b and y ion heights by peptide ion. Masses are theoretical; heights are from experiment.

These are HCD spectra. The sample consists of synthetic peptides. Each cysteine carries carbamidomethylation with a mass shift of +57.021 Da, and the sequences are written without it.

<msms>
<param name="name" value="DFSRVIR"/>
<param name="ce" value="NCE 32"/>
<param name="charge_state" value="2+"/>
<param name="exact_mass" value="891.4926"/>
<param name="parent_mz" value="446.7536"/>
<mz_values>175.119 263.103 288.203 315.706 387.271 389.240 506.236 605.304 718.388</mz_values>
<intensity_values>0.30 0.06 0.06 0.07 0.10 1.00 0.08 0.09 0.09</intensity_values>
<ann>"y1" "b2" "y2" "y5(2+)" "y3" "y6(2+)" "b4" "b5" "b6"</ann>
</msms>

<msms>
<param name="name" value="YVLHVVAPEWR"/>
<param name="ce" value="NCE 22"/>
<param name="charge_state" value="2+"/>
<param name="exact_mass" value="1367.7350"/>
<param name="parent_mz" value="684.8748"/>
<mz_values>175.119 263.139 361.198 376.223 497.267 513.282 553.809 587.294 603.343 612.350 658.331 711.419 757.399 782.456 856.468 993.526 1008.551 1106.611 1194.631</mz_values>
<intensity_values>0.07 0.16 0.32 0.05 0.73 0.42 0.71 0.33 0.04 0.72 0.44 0.32 1.00 0.28 0.55 0.18 0.16 0.07 0.02</intensity_values>
<ann>"y1" "b2" "y2" "b3" "y8(2+)" "b4" "y9(2+)" "y4" "y10(2+)" "b5" "y5" "b6" "y6" "b7" "y7" "y8" "b9" "y9" "b10"</ann>
</msms>

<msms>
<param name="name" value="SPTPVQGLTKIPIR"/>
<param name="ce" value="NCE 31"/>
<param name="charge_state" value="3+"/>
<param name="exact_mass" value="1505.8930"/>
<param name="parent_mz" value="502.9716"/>
<mz_values>175.119 185.092 193.132 249.674 286.140 313.721 364.245 385.256 449.298 498.340 513.327 562.861 611.388 626.435 661.911 666.898 710.438 727.482 840.567 897.588 1025.647 1124.715</mz_values>
<intensity_values>0.06 0.18 0.02 0.01 0.06 0.01 0.02 0.28 0.04 0.10 0.20 0.16 1.00 0.07 0.36 0.03 0.03 0.12 0.02 0.13 0.11 0.02</intensity_values>
<ann>"y1" "b2" "y3(2+)" "y4(2+)" "b3" "y5(2+)" "y6(2+)" "y3" "y8(2+)" "y4" "y9(2+)" "y10(2+)" "y11(2+)" "y5" "y12(2+)" "b13(2+)" "y13(2+)" "y6" "y7" "y8" "y9" "y10"</ann>
</msms>

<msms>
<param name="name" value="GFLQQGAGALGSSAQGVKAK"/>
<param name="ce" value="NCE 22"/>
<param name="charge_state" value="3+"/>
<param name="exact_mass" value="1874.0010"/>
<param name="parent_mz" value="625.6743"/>
<mz_values>147.113 205.097 318.181 346.245 438.251 446.240 466.762 558.822 574.298 587.333 622.852 651.362 715.392 779.421 835.963 864.955 932.516</mz_values>
<intensity_values>0.01 0.21 0.27 0.01 0.01 0.10 0.02 0.01 0.10 0.12 0.07 0.82 1.00 0.99 0.53 0.01 0.03</intensity_values>
<ann>"y1" "b2" "b3" "y3" "y9(2+)" "b4" "y10(2+)" "y12(2+)" "b5" "y13(2+)" "y14(2+)" "y15(2+)" "y16(2+)" "y17(2+)" "y18(2+)" "b19(2+)" "y10"</ann>
</msms>

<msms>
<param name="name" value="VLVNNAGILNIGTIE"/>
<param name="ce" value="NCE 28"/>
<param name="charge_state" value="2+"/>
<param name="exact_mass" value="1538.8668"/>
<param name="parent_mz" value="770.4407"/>
<mz_values>148.060 213.160 261.145 312.228 362.192 419.214 426.271 532.298 540.314 611.351 646.341 668.373 759.425 781.457 894.541 929.530 1008.584 1121.668 1178.689 1279.737</mz_values>
<intensity_values>0.28 0.47 1.00 0.15 0.11 0.25 0.06 0.25 0.11 0.20 0.14 0.12 0.16 0.40 0.22 0.03 0.49 0.35 0.06 0.11</intensity_values>
<ann>"y1" "b2" "y2" "b3" "y3" "y4" "b4" "y5" "b5" "b6" "y6" "b7" "y7" "b8" "b9" "y9" "b10" "b11" "b12" "b13"</ann>
</msms>

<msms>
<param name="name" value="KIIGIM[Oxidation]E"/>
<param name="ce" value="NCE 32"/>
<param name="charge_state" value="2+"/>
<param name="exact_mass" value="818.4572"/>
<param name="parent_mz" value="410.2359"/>
<mz_values>148.060 242.186 295.096 355.270 408.180 412.292 465.201 525.376 578.285 672.411</mz_values>
<intensity_values>0.36 0.09 0.81 0.19 0.03 0.25 0.03 1.00 0.03 0.03</intensity_values>
<ann>"y1" "b2" "y2" "b3" "y3" "b4" "y4" "b5" "y5" "b6"</ann>
</msms>

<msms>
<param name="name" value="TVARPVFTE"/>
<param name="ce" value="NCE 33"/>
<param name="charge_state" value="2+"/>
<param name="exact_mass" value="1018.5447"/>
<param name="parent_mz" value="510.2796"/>
<mz_values>148.060 201.123 249.108 386.229 428.262 592.298 624.383 748.399 771.451 819.436 872.499 918.504</mz_values>
<intensity_values>0.47 0.23 0.51 0.04 0.17 0.04 0.39 0.04 0.72 1.00 0.15 0.05</intensity_values>
<ann>"y1" "b2" "y2" "b7(2+)" "b4" "y5" "b6" "y6" "b7" "y7" "b8" "y8"</ann>
</msms>

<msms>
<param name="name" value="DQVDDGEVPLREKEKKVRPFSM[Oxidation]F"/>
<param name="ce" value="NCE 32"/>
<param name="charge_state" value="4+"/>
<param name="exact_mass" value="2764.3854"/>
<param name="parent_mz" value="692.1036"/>
<mz_values>166.086 244.093 313.122 343.161 514.273 578.321 636.689 642.842 644.275 669.712 706.890 712.726 731.733 770.075 771.411 789.420 800.376 808.418 818.431 841.441 899.444 954.530 1004.064 1027.539 1097.096 1154.609 1155.634 1212.123</mz_values>
<intensity_values>0.11 1.00 0.02 0.06 0.02 0.09 0.08 0.04 0.02 0.09 0.05 0.02 0.24 0.31 0.02 0.04 0.04 0.84 0.02 0.62 0.09 0.27 0.10 0.07 0.08 0.06 0.04 0.03</intensity_values>
<ann>"y1" "b2" "y2" "b3" "y8(2+)" "y9(2+)" "y15(3+)" "y10(2+)" "y5" "y16(3+)" "y11(2+)" "y17(3+)" "y18(3+)" "y19(3+)" "y12(2+)" "b20(3+)" "y6" "y20(3+)" "b21(3+)" "y21(3+)" "y7" "y15(2+)" "y16(2+)" "y8" "y18(2+)" "y19(2+)" "y9" "y20(2+)"</ann>
</msms>

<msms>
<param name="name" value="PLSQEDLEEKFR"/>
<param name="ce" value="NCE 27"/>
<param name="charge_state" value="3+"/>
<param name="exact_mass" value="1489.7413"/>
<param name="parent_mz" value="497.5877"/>
<mz_values>175.119 211.144 290.166 298.176 322.187 411.229 426.235 450.282 468.743 533.264 555.277 579.325 597.293 640.810 670.304 697.352 708.367 783.388 821.452 912.431 936.479 1065.521</mz_values>
<intensity_values>0.03 0.15 0.04 0.02 0.06 0.19 0.02 0.07 0.03 0.05 0.02 0.14 0.07 1.00 0.16 0.38 0.13 0.02 0.05 0.02 0.07 0.09</intensity_values>
<ann>"y1" "b2" "y4(2+)" "b3" "y2" "y6(2+)" "b4" "y3" "y7(2+)" "y8(2+)" "b5" "y4" "y9(2+)" "y10(2+)" "b6" "y11(2+)" "y5" "b7" "y6" "b8" "y7" "y8"</ann>
</msms>

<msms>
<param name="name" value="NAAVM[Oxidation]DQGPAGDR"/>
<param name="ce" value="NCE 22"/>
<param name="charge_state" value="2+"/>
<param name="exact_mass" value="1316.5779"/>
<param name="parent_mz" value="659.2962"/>
<mz_values>175.119 186.087 257.124 290.146 347.167 356.193 481.703 503.228 515.257 531.238 566.756 572.279 602.275 618.255 700.337 746.314 803.335 815.364 962.400 971.425 1061.468 1132.505</mz_values>
<intensity_values>0.11 0.41 0.49 0.09 0.19 0.38 0.11 0.14 0.20 0.28 0.63 0.39 0.16 0.11 0.22 0.13 0.12 0.37 1.00 0.09 0.51 0.34</intensity_values>
<ann>"y1" "b2" "b3" "y2" "y3" "b4" "y9(2+)" "b5" "y5" "y10(2+)" "y11(2+)" "y6" "y12(2+)" "b6" "y7" "b7" "b8" "y8" "y9" "b10" "y10" "y11"</ann>
</msms>

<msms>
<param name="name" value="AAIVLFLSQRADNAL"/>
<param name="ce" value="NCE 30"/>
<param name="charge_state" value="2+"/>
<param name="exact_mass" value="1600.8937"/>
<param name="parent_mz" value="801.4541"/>
<mz_values>132.102 143.081 203.139 256.166 317.182 355.234 432.209 468.318 550.335 615.386 659.347 728.471 735.907 787.406 815.503 874.438 987.522 1099.662 1134.590 1170.699 1247.674 1285.726 1346.743 1399.769 1459.827 1470.806</mz_values>
<intensity_values>0.04 0.04 0.07 1.00 0.02 0.85 0.01 0.28 0.01 0.25 0.16 0.05 0.04 0.19 0.02 0.70 0.50 0.09 0.78 0.07 0.48 0.11 0.17 0.04 0.01 0.01</intensity_values>
<ann>"y1" "b2" "y2" "b3" "y3" "b4" "y4" "b5" "b10(2+)" "b6" "y6" "b7" "b14(2+)" "y7" "b8" "y8" "y9" "b10" "y10" "b11" "y11" "b12" "y12" "b13" "y13" "b14"</ann>
</msms>

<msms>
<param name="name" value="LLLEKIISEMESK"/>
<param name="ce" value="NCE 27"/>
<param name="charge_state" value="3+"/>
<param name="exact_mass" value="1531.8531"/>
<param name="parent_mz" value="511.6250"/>
<mz_values>147.113 227.175 234.145 340.259 355.655 363.187 494.228 532.786 597.308 597.397 623.271 653.850 710.303 710.392 823.387 936.471 1064.566</mz_values>
<intensity_values>0.02 0.24 0.08 0.01 0.01 0.02 0.05 0.16 0.08 0.06 0.04 1.00 0.11 0.24 0.17 0.10 0.03</intensity_values>
<ann>"y1" "b2" "y2" "b3" "y6(2+)" "y3" "y4" "y9(2+)" "y10(2+)" "b5" "y5" "y11(2+)" "y6" "y12(2+)" "y7" "y8" "y9"</ann>
</msms>